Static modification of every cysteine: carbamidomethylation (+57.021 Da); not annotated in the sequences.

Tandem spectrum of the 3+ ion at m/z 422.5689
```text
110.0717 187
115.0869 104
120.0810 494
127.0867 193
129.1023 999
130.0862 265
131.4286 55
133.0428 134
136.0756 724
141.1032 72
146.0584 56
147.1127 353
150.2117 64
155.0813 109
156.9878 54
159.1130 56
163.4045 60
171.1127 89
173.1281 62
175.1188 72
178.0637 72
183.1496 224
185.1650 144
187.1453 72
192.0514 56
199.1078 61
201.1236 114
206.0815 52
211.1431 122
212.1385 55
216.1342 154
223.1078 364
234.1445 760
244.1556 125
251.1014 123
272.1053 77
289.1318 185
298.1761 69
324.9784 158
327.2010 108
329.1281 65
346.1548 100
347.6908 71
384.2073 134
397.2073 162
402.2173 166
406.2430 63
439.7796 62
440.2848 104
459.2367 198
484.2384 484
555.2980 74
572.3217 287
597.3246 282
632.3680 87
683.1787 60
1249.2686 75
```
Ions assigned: internal-GP-CO at 127.0867 | y(1)-H2O at 129.1023 | y(1)-NH3 at 130.0862 | a(1) at 133.0428 | Imm-Y at 136.0756 | y(1) at 147.1127 | internal-GP at 155.0813 | internal-LG at 171.1127 | internal-LS-CO at 173.1281 | internal-PL-CO at 183.1496 | y(3)++ at 199.1078 | internal-LS at 201.1236 | internal-PL at 211.1431 | y(2)-H2O at 216.1342 | internal-SY-CO at 223.1078 | y(2) at 234.1445 | internal-SY at 251.1014 | b(2)-NH3 at 272.1053 | b(2) at 289.1318 | internal-PLS at 298.1761 | y(6)++ at 347.6908 | b(3)-H2O at 384.2073 | y(3) at 397.2073 | b(3) at 402.2173 | y(4) at 484.2384 | b(5)-NH3 at 555.2980 | b(5) at 572.3217 | y(5) at 597.3246
Match: CKILGPLSYSK
Confidence: high, 99%
Competing matches: none
Mods: only the fixed ones
Chemical formula: C57H96N14O16S
Calculated monoisotopic mass: 1264.6849 Da
Intensity explained: 70%
Bonds covered: 8 of 10
Neutral mass: 1264.685 Da

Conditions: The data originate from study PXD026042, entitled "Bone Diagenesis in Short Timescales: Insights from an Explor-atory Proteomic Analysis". Organism: Rattus rattus. Experimental condition: material: limb bone; extract: acid-insoluble guanidine hydrochloride extract. The digestion used trypsin. The peptides were measured on Q Exactive HF.